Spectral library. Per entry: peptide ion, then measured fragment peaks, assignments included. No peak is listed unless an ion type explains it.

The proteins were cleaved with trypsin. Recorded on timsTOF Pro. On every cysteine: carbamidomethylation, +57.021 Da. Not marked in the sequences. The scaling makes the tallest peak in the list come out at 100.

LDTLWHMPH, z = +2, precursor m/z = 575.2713
229.116(27) <b2>,
253.125(94) <y2>,
330.159(54) <b3>,
366.154(47) <y3-H2O>,
384.164(22) <y3>,
461.219(23) <y7++>,
518.731(37) <y8++>,
521.220(60) <y4>,
629.320(45) <b5>,
707.302(100) <y5>,
766.382(24) <b6>,
897.414(30) <b7>
Estimated probability: 99%